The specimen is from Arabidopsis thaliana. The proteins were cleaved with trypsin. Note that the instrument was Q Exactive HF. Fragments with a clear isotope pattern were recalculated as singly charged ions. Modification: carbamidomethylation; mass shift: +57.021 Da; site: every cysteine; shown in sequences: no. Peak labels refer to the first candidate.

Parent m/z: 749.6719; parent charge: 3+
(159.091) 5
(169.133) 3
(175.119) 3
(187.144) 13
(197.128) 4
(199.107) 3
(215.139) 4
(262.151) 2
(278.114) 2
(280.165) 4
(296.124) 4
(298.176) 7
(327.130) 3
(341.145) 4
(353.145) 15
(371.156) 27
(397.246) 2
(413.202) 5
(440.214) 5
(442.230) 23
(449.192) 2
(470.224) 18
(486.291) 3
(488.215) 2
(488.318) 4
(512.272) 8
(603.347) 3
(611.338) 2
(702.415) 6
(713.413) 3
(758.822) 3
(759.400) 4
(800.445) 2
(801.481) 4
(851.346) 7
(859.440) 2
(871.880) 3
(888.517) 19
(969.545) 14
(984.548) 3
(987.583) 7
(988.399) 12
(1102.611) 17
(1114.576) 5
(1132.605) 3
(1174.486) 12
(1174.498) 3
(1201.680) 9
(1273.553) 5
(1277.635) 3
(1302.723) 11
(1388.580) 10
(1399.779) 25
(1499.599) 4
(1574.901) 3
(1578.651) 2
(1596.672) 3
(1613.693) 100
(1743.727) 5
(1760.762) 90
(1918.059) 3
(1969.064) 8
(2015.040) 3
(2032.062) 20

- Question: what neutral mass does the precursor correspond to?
  2245.994 Da = 3 × (m/z − 1.00728).

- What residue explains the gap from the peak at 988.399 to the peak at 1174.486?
  It works out to 186.087, which fits tryptophan (W) (residue mass 186.079).

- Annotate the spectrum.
  159.09  immonium W
175.12  y1
341.15  internal-PQD
371.16  b4-NH3
440.21  internal-PQDV
449.19  y3
470.22  b5-NH3
488.22  internal-FPQD
758.82  y11^2
851.35  y6
871.88  y13-H2O^2
988.40  y7
1174.49  y8
1273.55  y9
1388.58  y10
1499.60  y11-NH3
1596.67  y12-NH3
1613.69  y12
1743.73  y13-NH3
1760.76  y13

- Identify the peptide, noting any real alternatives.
  QTTGVFPQDVWHCEICNR
Estimated probability: 99%

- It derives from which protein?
  Transcriptional corepressor SEUSS (SEU, Q8W234), residues 355 to 372 (other genes whose proteins hold it: 4).